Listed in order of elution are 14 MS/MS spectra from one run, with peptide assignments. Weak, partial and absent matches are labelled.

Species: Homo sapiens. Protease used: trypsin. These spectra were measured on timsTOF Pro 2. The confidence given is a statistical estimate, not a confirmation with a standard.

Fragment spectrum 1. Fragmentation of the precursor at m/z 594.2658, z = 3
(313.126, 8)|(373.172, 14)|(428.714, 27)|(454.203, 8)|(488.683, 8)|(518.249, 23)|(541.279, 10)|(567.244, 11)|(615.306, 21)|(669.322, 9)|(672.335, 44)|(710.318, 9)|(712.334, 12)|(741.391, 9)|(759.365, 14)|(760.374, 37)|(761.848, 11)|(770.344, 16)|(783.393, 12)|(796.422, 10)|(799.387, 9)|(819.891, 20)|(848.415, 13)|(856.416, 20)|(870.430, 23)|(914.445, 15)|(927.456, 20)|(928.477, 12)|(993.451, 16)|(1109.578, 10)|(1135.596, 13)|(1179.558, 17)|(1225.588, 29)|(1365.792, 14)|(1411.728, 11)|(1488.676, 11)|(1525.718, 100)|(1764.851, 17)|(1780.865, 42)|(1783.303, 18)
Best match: NQDNLQGW[+15.9949]NKTM[+15.9949]DGK
Certainty: less likely
What each peak is: 567.244 (y5), 712.334 (y12++), 770.344 (b7), 993.451 (y8-H2O)

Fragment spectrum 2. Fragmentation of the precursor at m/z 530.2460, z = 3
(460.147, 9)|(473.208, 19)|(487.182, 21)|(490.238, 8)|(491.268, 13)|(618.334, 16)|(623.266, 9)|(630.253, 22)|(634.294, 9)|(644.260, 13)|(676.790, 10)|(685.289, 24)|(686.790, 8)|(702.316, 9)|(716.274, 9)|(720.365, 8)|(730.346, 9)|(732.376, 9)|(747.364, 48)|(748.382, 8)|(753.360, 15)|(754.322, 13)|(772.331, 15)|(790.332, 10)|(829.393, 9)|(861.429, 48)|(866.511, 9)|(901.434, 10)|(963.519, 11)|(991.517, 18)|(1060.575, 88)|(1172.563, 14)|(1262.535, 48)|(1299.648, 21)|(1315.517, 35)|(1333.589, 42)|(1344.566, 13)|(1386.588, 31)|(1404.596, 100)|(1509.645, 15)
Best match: ALAAGGYDVEKNNSR, carrying an aluminium ion in place of three protons (+23.958 Da) at an undetermined site
Certainty: about even
What each peak is: 490.238 (y4), 618.334 (y5), 1262.535 (y11), 473.208 (y4-NH3), 623.266 (y11-NH3++), 1386.588 (y13-H2O)

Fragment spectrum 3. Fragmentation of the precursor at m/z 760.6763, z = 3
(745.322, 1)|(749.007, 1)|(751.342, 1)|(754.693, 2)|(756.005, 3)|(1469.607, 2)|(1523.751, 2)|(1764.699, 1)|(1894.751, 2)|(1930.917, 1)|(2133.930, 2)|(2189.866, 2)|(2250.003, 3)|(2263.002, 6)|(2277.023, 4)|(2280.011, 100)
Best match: unassigned

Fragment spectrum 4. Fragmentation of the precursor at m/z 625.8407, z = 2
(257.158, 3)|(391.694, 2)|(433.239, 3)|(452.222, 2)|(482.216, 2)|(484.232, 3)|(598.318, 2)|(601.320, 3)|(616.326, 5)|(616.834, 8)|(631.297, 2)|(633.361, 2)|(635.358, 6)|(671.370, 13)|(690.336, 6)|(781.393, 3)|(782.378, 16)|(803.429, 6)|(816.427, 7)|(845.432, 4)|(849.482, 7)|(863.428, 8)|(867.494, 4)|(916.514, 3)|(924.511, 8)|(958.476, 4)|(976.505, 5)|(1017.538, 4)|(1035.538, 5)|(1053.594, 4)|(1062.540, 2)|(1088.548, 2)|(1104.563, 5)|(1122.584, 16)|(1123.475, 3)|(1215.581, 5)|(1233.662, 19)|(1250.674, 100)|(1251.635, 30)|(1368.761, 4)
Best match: KSADTLW[+3.9949]GIQK
Certainty: highly likely
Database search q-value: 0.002
What each peak is: 635.358 (y5), 849.482 (y7), 1035.538 (y9), 1122.584 (y10), 616.326 (b6), 863.428 (b8), 976.505 (b9), 1104.563 (b10), 257.158 (y2-H2O), 1017.538 (y9-H2O), 598.318 (b6-H2O), 845.432 (b8-H2O), 616.834 (precursor-H2O++), 1250.674 (precursor)

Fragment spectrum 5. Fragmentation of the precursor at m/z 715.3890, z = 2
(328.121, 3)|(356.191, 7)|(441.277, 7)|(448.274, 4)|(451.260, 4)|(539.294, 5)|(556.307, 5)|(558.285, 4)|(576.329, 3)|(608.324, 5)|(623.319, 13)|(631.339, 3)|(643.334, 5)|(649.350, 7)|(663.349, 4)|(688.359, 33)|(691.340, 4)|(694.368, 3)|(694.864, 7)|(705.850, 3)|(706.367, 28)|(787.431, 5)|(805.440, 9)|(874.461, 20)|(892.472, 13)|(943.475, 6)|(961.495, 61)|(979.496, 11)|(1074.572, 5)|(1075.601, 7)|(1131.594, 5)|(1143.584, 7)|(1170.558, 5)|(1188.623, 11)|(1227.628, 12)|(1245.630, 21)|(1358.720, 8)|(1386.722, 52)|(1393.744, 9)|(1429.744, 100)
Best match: no peptide assigned

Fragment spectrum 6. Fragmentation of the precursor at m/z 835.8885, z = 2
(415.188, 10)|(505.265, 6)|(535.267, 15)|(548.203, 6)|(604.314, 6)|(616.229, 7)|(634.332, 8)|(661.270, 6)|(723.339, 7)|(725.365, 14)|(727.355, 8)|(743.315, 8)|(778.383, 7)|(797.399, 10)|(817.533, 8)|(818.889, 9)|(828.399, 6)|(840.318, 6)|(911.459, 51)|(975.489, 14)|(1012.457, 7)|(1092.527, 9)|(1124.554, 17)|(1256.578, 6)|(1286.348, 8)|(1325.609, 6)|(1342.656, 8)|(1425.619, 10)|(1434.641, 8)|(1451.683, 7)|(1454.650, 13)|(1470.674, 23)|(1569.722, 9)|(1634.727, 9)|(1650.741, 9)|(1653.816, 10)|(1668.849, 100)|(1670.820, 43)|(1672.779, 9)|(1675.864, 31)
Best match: AEQW[+31.9898]NVNYVETSAK
Certainty: highly likely
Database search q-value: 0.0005
What each peak is: 535.267 (y5), 634.332 (y6), 797.399 (y7), 911.459 (y8), 1124.554 (y10), 1470.674 (y12), 1325.609 (y11-NH3)

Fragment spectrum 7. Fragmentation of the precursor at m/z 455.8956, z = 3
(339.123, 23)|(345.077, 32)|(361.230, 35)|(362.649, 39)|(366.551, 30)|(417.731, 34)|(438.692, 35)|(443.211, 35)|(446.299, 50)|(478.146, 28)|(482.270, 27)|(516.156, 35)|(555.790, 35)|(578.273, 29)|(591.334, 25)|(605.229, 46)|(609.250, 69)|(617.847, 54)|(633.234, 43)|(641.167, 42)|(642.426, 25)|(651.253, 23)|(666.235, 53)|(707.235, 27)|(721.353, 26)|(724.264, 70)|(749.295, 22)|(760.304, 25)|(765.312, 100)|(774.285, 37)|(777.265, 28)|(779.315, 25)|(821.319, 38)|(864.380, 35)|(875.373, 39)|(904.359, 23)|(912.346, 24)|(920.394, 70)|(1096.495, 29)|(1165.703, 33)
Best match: no confident match

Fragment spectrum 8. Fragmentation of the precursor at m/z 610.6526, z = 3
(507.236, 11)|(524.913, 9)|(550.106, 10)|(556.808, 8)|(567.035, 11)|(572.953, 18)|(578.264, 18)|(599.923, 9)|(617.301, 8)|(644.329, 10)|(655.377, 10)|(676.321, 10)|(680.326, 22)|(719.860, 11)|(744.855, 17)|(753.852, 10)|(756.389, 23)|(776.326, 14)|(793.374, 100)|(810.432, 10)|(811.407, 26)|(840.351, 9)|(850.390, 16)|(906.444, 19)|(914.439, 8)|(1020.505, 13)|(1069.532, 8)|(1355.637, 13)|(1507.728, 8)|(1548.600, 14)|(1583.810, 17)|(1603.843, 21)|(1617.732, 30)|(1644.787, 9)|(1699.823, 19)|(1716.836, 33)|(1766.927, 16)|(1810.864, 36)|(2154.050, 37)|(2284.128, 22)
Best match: IPIEDKDLINTANW[+31.9898]R
Certainty: highly likely
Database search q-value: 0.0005
What each peak is: 507.236 (y3), 578.264 (y4), 793.374 (y6), 906.444 (y7), 753.852 (y12++), 1716.836 (y14), 572.953 (y14+++), 811.407 (b7), 776.326 (y6-NH3), 680.326 (y11-H2O++), 744.855 (y12-H2O++), 1699.823 (y14-NH3)

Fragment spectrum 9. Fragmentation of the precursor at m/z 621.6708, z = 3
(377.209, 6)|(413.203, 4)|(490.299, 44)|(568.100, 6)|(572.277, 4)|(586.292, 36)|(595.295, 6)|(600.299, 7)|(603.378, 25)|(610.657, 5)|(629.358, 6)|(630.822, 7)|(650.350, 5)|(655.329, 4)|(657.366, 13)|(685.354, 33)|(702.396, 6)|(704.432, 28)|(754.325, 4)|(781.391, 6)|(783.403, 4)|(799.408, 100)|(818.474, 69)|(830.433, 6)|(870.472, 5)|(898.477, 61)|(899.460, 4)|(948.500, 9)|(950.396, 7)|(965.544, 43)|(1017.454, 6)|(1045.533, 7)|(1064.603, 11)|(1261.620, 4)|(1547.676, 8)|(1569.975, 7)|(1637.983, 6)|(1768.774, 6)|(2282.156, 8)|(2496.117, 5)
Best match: RK[+27.9949]GTDVNVFNTILTTR
Certainty: more likely than not
Next best: [+27.9949]-RKGTDVNVFNTILTTR (less likely)
These differ only in where the modification sits.
What each peak is (best match): 377.209 (y3), 490.299 (y4), 603.378 (y5), 704.432 (y6), 818.474 (y7), 965.544 (y8), 1064.603 (y9), 586.292 (b5), 685.354 (b6), 799.408 (b7), 898.477 (b8), 1045.533 (b9), 630.822 (b11++), 781.391 (b7-H2O), 657.366 (a6)

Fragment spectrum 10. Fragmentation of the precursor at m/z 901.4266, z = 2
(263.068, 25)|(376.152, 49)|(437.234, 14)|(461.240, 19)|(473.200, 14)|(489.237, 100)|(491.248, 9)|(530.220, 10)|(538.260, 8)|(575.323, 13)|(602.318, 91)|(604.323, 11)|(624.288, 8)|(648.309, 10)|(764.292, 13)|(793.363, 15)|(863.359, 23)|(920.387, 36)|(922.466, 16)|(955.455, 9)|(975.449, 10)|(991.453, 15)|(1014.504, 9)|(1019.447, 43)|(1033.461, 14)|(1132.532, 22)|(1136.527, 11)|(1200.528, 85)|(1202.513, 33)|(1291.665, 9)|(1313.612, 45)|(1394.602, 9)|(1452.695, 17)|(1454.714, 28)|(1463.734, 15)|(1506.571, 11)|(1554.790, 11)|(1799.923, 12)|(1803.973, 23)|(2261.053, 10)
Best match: none found

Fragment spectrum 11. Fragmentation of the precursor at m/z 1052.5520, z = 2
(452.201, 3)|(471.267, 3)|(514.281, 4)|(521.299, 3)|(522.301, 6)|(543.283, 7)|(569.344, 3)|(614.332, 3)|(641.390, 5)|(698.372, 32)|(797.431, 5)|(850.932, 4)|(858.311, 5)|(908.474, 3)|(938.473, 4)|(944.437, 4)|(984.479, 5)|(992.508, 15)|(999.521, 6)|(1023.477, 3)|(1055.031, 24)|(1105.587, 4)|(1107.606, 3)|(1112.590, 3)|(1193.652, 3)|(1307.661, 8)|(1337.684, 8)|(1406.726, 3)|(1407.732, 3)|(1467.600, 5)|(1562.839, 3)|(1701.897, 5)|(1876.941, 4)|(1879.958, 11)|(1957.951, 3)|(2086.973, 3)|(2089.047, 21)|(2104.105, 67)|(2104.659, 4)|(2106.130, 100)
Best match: VELEAK[+27.9949]VDSLNDEINFLK
Certainty: about even
What each peak is: 521.299 (y4), 992.508 (y8), 1105.587 (y9), 1307.661 (y11), 1406.726 (y12), 938.473 (y16++), 698.372 (b6), 797.431 (b7), 1112.590 (b10), 1957.951 (b17), 1407.732 (y12 iso1)

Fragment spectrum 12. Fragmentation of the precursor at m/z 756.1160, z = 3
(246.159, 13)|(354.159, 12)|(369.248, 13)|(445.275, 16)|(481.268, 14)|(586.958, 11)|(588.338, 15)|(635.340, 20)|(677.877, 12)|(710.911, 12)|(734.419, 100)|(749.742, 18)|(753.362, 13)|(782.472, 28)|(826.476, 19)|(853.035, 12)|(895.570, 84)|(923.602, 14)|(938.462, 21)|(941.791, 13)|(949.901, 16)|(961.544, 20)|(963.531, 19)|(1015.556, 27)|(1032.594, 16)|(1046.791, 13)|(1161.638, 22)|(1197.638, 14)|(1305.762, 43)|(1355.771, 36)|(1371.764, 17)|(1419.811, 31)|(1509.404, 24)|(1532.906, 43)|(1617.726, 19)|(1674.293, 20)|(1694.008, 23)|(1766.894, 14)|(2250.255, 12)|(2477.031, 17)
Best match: IKVVNVELPIEANLVW[+3.9949]QLGK
Certainty: highly likely
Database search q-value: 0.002
What each peak is: 445.275 (y4), 635.340 (y5), 734.419 (y6), 961.544 (y8), 481.268 (y8++), 1032.594 (y9), 1161.638 (y10), 1371.764 (y12), 963.531 (y17++), 782.472 (b7), 895.570 (b8), 1305.762 (b12), 1419.811 (b13), 1532.906 (b14), 1015.556 (y9-NH3), 677.877 (y12-NH3++)

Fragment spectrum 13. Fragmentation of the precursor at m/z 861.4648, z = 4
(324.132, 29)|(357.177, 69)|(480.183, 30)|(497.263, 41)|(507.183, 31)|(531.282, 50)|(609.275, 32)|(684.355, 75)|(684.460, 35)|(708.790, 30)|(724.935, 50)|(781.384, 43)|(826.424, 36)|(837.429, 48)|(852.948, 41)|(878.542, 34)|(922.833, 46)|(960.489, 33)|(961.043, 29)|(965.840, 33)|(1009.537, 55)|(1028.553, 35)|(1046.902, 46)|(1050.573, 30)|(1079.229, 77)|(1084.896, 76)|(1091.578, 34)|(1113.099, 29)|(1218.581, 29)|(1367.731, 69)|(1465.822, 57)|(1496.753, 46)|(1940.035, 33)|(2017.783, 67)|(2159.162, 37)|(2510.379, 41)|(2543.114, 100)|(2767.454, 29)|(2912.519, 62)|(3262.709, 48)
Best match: W[+3.9949]NLLQQQTTTTSSKNLEPLFETYLSVLRK
Certainty: less likely
What each peak is: 878.542 (y7), 1465.822 (y12), 1113.099 (y19++), 2912.519 (y25), 1046.902 (y27+++), 1084.896 (y28+++), 531.282 (b4), 1218.581 (b10), 1091.578 (y9-NH3), 2510.379 (y22-H2O), 2767.454 (y24-NH3)

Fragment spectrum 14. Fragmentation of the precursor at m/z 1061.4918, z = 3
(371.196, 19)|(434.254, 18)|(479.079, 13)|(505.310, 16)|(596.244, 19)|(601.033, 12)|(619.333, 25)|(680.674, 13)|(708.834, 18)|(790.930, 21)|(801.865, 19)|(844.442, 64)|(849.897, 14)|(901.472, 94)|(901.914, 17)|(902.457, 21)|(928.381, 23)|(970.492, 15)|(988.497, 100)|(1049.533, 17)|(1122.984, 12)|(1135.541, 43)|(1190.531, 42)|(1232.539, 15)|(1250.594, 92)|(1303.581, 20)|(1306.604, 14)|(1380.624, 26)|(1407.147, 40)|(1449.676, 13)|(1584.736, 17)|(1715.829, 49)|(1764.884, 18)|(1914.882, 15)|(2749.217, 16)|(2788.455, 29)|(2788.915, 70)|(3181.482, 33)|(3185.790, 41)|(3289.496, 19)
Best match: EQLPPM[+15.9949]SEDFLLDALSEDFSGPQNASSLK via the M+1 peak
Certainty: more likely than not
What each peak is: 434.254 (y4), 619.333 (y6), 844.442 (y8), 901.472 (y9), 988.497 (y10), 1250.594 (y12), 371.196 (b3), 1303.581 (b11), 1715.829 (b15), 970.492 (y10-H2O), 1449.676 (y14-NH3), 1584.736 (b14-H2O), 1914.882 (b17-NH3), 3181.482 (precursor)